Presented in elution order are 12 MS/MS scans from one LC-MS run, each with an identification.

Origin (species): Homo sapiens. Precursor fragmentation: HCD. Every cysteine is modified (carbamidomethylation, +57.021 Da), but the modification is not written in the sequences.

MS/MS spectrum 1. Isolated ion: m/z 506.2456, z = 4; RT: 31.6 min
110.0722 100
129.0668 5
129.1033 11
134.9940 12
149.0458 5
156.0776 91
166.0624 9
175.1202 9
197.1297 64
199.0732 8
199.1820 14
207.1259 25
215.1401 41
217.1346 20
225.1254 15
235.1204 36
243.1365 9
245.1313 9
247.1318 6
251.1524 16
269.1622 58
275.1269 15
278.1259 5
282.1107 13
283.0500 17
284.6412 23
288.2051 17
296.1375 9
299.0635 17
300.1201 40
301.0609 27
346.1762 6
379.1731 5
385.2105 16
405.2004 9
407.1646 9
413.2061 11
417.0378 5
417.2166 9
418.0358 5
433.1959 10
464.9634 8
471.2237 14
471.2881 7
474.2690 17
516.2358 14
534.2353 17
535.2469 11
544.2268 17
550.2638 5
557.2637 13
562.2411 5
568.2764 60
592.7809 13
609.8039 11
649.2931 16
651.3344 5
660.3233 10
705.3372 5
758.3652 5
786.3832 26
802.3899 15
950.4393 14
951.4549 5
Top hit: ELESAHHPFTAPHPSDIH 90%
Explained intensity: 62%
Bond coverage: 8 of 17
Labelled peaks: 110.0722 (imm H), 156.0776 (y1+), 207.1259 (internal-HP-CO), 215.1401 (a2+), 217.1346 (internal-PF-CO), 225.1254 (b2-H2O+), 235.1204 (internal-HP), 243.1365 (b2+), 245.1313 (internal-PF), 247.1318 (internal-HH-CO), 251.1524 (y2-H2O+), 269.1622 (y2+), 275.1269 (internal-HH), 278.1259 (internal-SAH-H2O), 282.1107 (internal-PSD-H2O), 284.6412 (y5++), 296.1375 (internal-SAH), 300.1201 (internal-PSD), 346.1762 (internal-PFT), 413.2061 (internal-PSDI), 417.2166 (internal-PFTA), 433.1959 (internal-SAHH), 471.2237 (y4+), 534.2353 (internal-PHPSD), 550.2638 (y5-H2O+), 568.2764 (y5+), 609.8039 (y11++), 649.2931 (b6-H2O+), 651.3344 (internal-PFTAPH), 705.3372 (y6+), 802.3899 (y7+)

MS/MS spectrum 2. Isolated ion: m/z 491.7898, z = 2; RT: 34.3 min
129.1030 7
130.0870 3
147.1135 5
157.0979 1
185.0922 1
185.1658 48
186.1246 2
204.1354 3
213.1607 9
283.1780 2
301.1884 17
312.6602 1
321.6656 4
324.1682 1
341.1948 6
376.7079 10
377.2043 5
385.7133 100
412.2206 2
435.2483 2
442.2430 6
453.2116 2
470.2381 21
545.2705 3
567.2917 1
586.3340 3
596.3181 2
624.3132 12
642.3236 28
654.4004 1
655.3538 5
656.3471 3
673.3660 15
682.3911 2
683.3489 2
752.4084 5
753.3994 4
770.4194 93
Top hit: LVPSREPGK 99%
Explained intensity: 88%
Bond coverage: 7 of 8
Labelled peaks: 129.1030 (y1-H2O+), 130.0870 (y1-NH3+), 147.1135 (y1+), 157.0979 (internal-PS-CO), 185.0922 (internal-PS), 185.1658 (a2+), 186.1246 (y2-H2O+), 204.1354 (y2+), 213.1607 (b2+), 283.1780 (y3-H2O+), 301.1884 (y3+), 341.1948 (internal-PSR), 376.7079 (y7-H2O++), 377.2043 (y7-NH3++), 385.7133 (y7++), 412.2206 (y4-H2O+), 435.2483 (y8++), 470.2381 (internal-PSRE), 567.2917 (internal-PSREP), 586.3340 (y5+), 624.3132 (internal-PSREPG), 654.4004 (a6+), 655.3538 (y6-H2O+), 673.3660 (y6+), 682.3911 (b6+), 752.4084 (y7-H2O+), 753.3994 (y7-NH3+), 770.4194 (y7+)

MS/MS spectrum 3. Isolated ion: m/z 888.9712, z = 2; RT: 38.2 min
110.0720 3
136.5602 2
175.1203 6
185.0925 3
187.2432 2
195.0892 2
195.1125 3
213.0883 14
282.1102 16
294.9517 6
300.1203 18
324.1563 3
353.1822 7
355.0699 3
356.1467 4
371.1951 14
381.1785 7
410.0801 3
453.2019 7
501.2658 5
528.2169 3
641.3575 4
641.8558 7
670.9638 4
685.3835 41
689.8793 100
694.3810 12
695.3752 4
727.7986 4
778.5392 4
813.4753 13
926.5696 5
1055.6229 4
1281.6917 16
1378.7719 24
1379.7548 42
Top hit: PDSVPPEELKPYHIR 99%
Explained intensity: 73%
Bond coverage: 9 of 14
Labelled peaks: 110.0720 (imm H), 175.1203 (y1+), 185.0925 (a2+), 195.1125 (internal-PP), 213.0883 (b2+), 282.1102 (b3-H2O+), 300.1203 (b3+), 324.1563 (internal-PPE), 356.1467 (internal-PEE), 381.1785 (b4-H2O+), 453.2019 (internal-PPEE), 641.3575 (y10++), 685.3835 (y5+), 689.8793 (y11++), 694.3810 (internal-PPEELK), 813.4753 (y6+), 926.5696 (y7+), 1055.6229 (y8+), 1281.6917 (y10+), 1378.7719 (y11+)

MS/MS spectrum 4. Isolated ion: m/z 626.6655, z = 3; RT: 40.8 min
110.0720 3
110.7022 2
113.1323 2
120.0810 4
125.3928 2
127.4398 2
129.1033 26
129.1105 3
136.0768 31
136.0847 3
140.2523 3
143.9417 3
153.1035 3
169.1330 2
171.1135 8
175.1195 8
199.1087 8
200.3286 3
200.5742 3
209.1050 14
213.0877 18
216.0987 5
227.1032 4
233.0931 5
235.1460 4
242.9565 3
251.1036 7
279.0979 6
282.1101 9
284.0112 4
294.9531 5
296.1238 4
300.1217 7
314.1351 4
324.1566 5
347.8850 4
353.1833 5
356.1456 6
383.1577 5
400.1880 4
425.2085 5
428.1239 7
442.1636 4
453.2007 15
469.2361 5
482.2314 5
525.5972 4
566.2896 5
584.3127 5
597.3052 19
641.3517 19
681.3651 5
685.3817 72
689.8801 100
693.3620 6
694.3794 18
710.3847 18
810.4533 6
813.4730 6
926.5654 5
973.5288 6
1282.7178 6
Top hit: TPDSVPPEELKPYHIR 99%
Explained intensity: 66%
Bond coverage: 8 of 15
Labelled peaks: 110.0720 (imm H), 136.0768 (imm Y), 171.1135 (a2+), 175.1195 (y1+), 199.1087 (b2+), 213.0877 (internal-PD), 227.1032 (internal-PE), 282.1101 (internal-PDS-H2O), 296.1238 (b3-H2O+), 300.1217 (internal-PDS), 314.1351 (b3+), 324.1566 (internal-PPE), 356.1456 (internal-PEE), 383.1577 (b4-H2O+), 453.2007 (internal-PPEE), 482.2314 (b5-H2O+), 584.3127 (y9-NH3++), 597.3052 (b11++), 641.3517 (y10++), 681.3651 (y11-NH3++), 685.3817 (y5+), 689.8801 (y11++), 694.3794 (internal-PPEELK), 813.4730 (y6+), 926.5654 (y7+)

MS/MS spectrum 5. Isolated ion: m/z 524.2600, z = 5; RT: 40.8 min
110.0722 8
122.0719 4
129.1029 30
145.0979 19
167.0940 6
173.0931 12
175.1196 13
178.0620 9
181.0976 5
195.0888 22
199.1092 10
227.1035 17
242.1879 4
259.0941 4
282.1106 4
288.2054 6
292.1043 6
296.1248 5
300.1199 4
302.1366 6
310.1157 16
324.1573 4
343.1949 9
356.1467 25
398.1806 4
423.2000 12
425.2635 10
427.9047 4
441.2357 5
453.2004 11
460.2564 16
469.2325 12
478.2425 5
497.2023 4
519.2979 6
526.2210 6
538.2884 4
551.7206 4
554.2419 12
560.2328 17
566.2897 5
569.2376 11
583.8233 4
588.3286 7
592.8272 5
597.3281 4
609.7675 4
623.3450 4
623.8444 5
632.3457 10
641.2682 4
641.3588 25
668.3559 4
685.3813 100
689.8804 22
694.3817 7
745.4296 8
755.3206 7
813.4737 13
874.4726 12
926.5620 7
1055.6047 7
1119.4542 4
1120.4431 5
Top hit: (ac)-HDLMSNTPDSVPPEELKPYHIR 99%
Explained intensity: 59%
Bond coverage: 11 of 21
Labelled peaks: 110.0722 (imm H), 175.1196 (y1+), 181.0976 (internal-TP-H2O), 199.1092 (internal-TP), 227.1035 (internal-PE), 242.1879 (internal-LK), 259.0941 (internal-EE), 282.1106 (internal-PDS-H2O), 288.2054 (y2+), 300.1199 (internal-PDS), 302.1366 (internal-DSV), 324.1573 (internal-PPE), 343.1949 (y5++), 356.1467 (internal-PEE), 425.2635 (y3+), 427.9047 (y10+++), 453.2004 (internal-PPEE), 460.2564 (y11+++), 469.2325 (internal-PEEL), 519.2979 (y8-H2O++), 583.8233 (y9-H2O++), 588.3286 (y4+), 592.8272 (y9++), 597.3281 (internal-PEELK), 632.3457 (y10-H2O++), 641.3588 (y10++), 668.3559 (y5-NH3+), 685.3813 (y5+), 689.8804 (y11++), 694.3817 (internal-PPEELK), 813.4737 (y6+), 926.5620 (y7+), 1055.6047 (y8+)

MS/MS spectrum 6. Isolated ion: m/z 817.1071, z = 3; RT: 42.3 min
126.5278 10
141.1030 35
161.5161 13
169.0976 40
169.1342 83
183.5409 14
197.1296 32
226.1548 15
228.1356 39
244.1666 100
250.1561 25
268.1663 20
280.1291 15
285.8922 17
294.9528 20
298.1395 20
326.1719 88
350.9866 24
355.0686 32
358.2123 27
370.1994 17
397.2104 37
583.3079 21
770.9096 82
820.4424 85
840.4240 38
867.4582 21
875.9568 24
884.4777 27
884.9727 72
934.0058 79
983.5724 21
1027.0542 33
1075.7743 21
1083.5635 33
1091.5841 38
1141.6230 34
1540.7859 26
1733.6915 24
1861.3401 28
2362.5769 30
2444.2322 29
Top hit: APVESVVQVSGTVISRPAGQENPK 90%
Explained intensity: 69%
Bond coverage: 11 of 23
Labelled peaks: 141.1030 (a2+), 169.0976 (b2+), 169.1342 (internal-PV-CO), 197.1296 (internal-PV), 226.1548 (y2-H2O+), 228.1356 (internal-VQ), 244.1666 (y2+), 250.1561 (b3-H2O+), 268.1663 (b3+), 326.1719 (internal-PVE), 358.2123 (y3+), 397.2104 (b4+), 583.3079 (b6+), 770.9096 (y15++), 820.4424 (y16++), 840.4240 (y8+), 875.9568 (y17-NH3++), 884.4777 (y17++), 934.0058 (y18++), 1027.0542 (y20++), 1083.5635 (y10+), 1091.5841 (y21++), 1540.7859 (y15+)

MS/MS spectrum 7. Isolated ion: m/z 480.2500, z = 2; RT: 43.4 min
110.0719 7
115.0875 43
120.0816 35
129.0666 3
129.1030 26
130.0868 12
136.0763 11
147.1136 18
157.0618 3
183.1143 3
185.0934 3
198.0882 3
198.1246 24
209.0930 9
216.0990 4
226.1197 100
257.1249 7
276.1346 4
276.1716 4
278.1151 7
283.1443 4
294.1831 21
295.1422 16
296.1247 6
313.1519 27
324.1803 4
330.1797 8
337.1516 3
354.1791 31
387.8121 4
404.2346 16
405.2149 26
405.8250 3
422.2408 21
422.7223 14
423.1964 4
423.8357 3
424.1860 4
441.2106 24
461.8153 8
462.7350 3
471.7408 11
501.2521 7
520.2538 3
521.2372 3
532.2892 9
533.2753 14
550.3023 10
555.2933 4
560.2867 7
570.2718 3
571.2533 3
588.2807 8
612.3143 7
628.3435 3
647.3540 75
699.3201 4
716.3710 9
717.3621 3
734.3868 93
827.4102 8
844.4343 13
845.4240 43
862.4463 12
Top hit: PQSPQQFK 90%
Explained intensity: 81%
Bond coverage: 7 of 7
Labelled peaks: 120.0816 (imm F), 129.1030 (y1-H2O+), 130.0868 (y1-NH3+), 147.1136 (y1+), 185.0934 (internal-SP), 198.0882 (internal-QS-H2O), 198.1246 (a2+), 209.0930 (b2-NH3+), 216.0990 (internal-QS), 226.1197 (b2+), 257.1249 (internal-QQ), 276.1346 (internal-QF), 276.1716 (y2-H2O+), 294.1831 (y2+), 295.1422 (b3-H2O+), 296.1247 (b3-NH3+), 313.1519 (b3+), 324.1803 (y5++), 354.1791 (internal-PQQ), 404.2346 (y3-H2O+), 405.2149 (y3-NH3+), 422.2408 (y3+), 422.7223 (y7-H2O++), 441.2106 (internal-QSPQ), 471.7408 (precursor-NH3++), 520.2538 (b5-H2O+), 521.2372 (b5-NH3+), 532.2892 (y4-H2O+), 533.2753 (y4-NH3+), 550.3023 (y4+), 647.3540 (y5+), 716.3710 (y6-H2O+), 717.3621 (y6-NH3+), 734.3868 (y6+), 844.4343 (y7-H2O+), 845.4240 (y7-NH3+), 862.4463 (y7+)

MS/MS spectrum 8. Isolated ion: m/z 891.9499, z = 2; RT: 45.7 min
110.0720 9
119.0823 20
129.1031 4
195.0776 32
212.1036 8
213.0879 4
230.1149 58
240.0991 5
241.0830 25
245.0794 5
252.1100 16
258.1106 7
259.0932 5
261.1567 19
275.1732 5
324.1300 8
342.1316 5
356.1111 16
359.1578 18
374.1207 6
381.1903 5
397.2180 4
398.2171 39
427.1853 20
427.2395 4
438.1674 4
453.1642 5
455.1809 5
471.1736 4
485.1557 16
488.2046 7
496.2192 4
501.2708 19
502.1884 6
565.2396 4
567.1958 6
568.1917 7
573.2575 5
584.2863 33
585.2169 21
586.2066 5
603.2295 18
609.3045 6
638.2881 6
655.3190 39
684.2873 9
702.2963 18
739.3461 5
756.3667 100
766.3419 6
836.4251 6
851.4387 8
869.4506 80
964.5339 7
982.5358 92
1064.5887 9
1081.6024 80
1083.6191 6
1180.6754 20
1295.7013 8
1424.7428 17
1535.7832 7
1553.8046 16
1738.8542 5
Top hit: TQEEDVVLLTAGEHNK 99%
Explained intensity: 79%
Bond coverage: 12 of 15
Labelled peaks: 110.0720 (imm H), 129.1031 (y1-H2O+), 212.1036 (b2-H2O+), 213.0879 (b2-NH3+), 230.1149 (b2+), 240.0991 (internal-QE-H2O), 241.0830 (internal-EE-H2O), 245.0794 (internal-ED), 252.1100 (internal-HN), 258.1106 (internal-QE), 259.0932 (internal-EE), 261.1567 (y2+), 324.1300 (internal-GEH), 342.1316 (b3-NH3+), 356.1111 (internal-EED-H2O), 359.1578 (b3+), 374.1207 (internal-EED), 381.1903 (y3-NH3+), 398.2171 (y3+), 471.1736 (b4-NH3+), 488.2046 (b4+), 584.2863 (y5+), 585.2169 (b5-H2O+), 586.2066 (b5-NH3+), 603.2295 (b5+), 638.2881 (y6-NH3+), 655.3190 (y6+), 684.2873 (b6-H2O+), 702.2963 (b6+), 739.3461 (y7-NH3+), 756.3667 (y7+), 851.4387 (y8-H2O+), 869.4506 (y8+), 964.5339 (y9-H2O+), 982.5358 (y9+), 1081.6024 (y10+), 1180.6754 (y11+), 1295.7013 (y12+), 1424.7428 (y13+), 1535.7832 (y14-H2O+)

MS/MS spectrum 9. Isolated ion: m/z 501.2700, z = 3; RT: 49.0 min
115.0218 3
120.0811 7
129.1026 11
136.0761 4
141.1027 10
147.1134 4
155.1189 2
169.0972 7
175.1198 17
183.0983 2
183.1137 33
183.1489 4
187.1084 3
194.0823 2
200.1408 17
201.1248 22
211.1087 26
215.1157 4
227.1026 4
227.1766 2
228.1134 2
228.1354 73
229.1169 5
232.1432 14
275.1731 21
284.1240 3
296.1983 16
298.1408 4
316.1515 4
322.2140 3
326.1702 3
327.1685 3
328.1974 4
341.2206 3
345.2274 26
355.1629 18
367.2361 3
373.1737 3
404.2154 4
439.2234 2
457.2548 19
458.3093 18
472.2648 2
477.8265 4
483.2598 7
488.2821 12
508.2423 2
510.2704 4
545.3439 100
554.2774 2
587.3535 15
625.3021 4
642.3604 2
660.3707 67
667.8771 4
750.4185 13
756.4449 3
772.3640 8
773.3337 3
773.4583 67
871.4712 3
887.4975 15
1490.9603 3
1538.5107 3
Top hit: (ac)-DSEKLNLDSIIGR 98%
Explained intensity: 63%
Bond coverage: 8 of 12
Labelled peaks: 175.1198 (y1+), 183.1137 (internal-SI-H2O), 200.1408 (internal-LN-CO), 201.1248 (internal-SI), 215.1157 (y2-NH3+), 227.1766 (internal-II), 228.1354 (internal-LN), 232.1432 (y2+), 298.1408 (internal-LDS-H2O), 316.1515 (internal-LDS), 328.1974 (y3-NH3+), 341.2206 (internal-LNL), 345.2274 (y3+), 458.3093 (y4+), 545.3439 (y5+), 642.3604 (y6-H2O+), 660.3707 (y6+), 773.4583 (y7+), 887.4975 (y8+)

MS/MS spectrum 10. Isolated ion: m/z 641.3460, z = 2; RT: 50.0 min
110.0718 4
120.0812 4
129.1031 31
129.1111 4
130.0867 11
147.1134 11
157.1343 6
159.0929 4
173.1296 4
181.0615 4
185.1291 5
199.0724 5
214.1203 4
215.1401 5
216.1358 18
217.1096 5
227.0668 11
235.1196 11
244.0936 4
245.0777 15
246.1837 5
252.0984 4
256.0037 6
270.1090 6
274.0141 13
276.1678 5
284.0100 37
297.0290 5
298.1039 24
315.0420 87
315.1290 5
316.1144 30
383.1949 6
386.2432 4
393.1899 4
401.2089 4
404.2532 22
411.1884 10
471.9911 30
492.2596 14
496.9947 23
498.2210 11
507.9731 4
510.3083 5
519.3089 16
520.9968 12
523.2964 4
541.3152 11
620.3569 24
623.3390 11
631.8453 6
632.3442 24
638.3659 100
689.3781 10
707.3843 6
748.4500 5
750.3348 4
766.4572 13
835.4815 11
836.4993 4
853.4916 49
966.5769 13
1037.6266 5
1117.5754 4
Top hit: Q(deam)DALSKPHGTVK 99%
Explained intensity: 62%
Bond coverage: 9 of 11
Labelled peaks: 110.0718 (imm H), 129.1031 (y1-H2O+), 130.0867 (y1-NH3+), 147.1134 (y1+), 157.1343 (internal-AL-CO), 185.1291 (internal-AL), 216.1358 (internal-SK), 227.0668 (b2-H2O+), 235.1196 (internal-PH), 245.0777 (b2+), 246.1837 (y2+), 298.1039 (b3-H2O+), 316.1144 (b3+), 386.2432 (y4-H2O+), 393.1899 (internal-PHGT), 404.2532 (y4+), 411.1884 (b4-H2O+), 492.2596 (internal-PHGTV), 498.2210 (b5-H2O+), 510.3083 (y10-H2O++), 519.3089 (y10++), 523.2964 (y5-H2O+), 541.3152 (y5+), 620.3569 (y6-H2O+), 632.3442 (precursor-H2O++), 638.3659 (y6+), 748.4500 (y7-H2O+), 766.4572 (y7+), 835.4815 (y8-H2O+), 853.4916 (y8+), 966.5769 (y9+), 1037.6266 (y10+), 1117.5754 (b11-H2O+)

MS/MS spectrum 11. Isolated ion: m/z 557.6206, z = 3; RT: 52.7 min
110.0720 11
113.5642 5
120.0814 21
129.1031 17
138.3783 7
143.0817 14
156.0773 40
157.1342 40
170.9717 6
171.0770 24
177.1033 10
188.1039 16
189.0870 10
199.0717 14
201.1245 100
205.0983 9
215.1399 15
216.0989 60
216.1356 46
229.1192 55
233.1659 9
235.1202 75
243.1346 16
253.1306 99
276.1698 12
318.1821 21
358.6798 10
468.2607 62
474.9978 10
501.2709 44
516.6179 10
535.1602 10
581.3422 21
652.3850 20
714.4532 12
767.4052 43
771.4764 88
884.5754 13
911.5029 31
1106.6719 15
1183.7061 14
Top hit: NTEIGFLQ(deam)DALSKPH 90% or N(deam)TEIGFLQDALSKPH 5%
Localization is not certain.
Explained intensity: 44%
Bond coverage: 7 of 14
Labelled peaks under the best match: 110.0720 (imm H), 120.0814 (imm F), 156.0773 (y1+), 188.1039 (a2+), 199.0717 (b2-NH3+), 216.0989 (b2+), 235.1202 (y2-H2O+), 253.1306 (y2+), 318.1821 (y6-NH3++), 468.2607 (y4+), 581.3422 (y5+), 652.3850 (y6+), 767.4052 (y7+)

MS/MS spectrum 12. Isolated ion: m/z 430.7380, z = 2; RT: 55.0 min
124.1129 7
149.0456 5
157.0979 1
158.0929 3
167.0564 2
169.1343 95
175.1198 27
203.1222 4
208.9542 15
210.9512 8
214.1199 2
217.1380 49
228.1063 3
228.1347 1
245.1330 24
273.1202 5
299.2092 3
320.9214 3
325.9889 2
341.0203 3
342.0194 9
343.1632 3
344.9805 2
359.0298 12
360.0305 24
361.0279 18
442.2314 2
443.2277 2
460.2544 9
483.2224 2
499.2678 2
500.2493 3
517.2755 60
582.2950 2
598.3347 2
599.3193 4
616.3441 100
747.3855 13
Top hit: LMVGGLDR 99%
Explained intensity: 59%
Bond coverage: 5 of 7
Labelled peaks: 157.0979 (internal-VG), 158.0929 (y1-NH3+), 175.1198 (y1+), 214.1199 (internal-VGG), 217.1380 (a2+), 228.1347 (internal-GGL), 245.1330 (b2+), 273.1202 (y2-NH3+), 343.1632 (internal-GGLD), 443.2277 (y4-NH3+), 460.2544 (y4+), 499.2678 (y5-H2O+), 500.2493 (y5-NH3+), 517.2755 (y5+), 598.3347 (y6-H2O+), 599.3193 (y6-NH3+), 616.3441 (y6+), 747.3855 (y7+)